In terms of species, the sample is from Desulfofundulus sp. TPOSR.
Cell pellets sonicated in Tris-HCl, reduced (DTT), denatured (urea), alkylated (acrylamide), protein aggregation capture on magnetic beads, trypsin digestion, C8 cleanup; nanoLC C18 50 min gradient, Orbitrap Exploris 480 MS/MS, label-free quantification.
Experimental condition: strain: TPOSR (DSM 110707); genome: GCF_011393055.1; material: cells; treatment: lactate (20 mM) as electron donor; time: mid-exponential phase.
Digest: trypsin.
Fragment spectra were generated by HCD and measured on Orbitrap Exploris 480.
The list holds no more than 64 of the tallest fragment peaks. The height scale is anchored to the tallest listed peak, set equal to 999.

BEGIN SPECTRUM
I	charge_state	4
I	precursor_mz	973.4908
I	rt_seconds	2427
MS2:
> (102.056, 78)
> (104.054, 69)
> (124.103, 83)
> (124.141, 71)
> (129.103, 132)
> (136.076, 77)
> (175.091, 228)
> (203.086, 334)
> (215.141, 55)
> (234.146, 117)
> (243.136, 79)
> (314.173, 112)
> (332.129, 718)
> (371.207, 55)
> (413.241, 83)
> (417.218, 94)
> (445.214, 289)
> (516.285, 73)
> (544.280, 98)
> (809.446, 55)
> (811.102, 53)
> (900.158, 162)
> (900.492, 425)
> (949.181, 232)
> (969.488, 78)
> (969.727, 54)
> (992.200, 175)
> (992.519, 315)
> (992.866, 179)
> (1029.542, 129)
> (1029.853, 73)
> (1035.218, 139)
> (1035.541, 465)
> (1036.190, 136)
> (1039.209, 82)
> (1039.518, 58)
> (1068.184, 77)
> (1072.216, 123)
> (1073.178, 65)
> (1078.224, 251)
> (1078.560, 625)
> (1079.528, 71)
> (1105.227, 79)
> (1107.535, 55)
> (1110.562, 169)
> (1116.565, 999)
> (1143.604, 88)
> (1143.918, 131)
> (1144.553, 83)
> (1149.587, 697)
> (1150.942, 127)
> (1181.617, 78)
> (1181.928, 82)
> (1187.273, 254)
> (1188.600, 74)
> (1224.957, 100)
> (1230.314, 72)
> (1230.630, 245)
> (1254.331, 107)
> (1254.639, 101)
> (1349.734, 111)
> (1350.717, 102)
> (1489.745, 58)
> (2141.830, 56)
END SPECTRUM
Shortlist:
1. MAELVDEEEFPGLLERNLENKNQLFREIYHSK, probability 90%
Modifications: none
Chemical formula: C172H268N46O55S
Calculated mass: 3889.9309 Da
Mass error: +0.8 ppm
Bonds covered: 13 of 31
Protein match: Adenylosuccinate synthetase (purA, A0A1M6D4E7)
Residues: 147-178
Annotated peaks: {"234.146": "y2", "371.207": "y3", "811.102": "y19 3+", "1349.734": "y22 2+", "900.158": "y22 3+", "949.181": "y23 3+", "992.200": "y24 3+", "1035.218": "y25 3+", "1078.224": "y26 3+", "1116.565": "y27 3+", "1149.587": "y28 3+", "1187.273": "y29 3+", "1230.314": "y30 3+", "203.086": "b2", "332.129": "b3", "445.214": "b4", "544.280": "b5", "1039.209": "b26 3+", "129.103": "y1-H2O", "175.091": "a2", "417.218": "a4", "516.285": "a5", "215.141": "EL-CO internal", "243.136": "EL internal", "314.173": "AEL internal", "413.241": "AELV internal", "102.056": "immonium E", "104.054": "immonium M", "136.076": "immonium Y", "900.492": "y22 3+ iso1", "1078.560": "y26 3+ iso1"}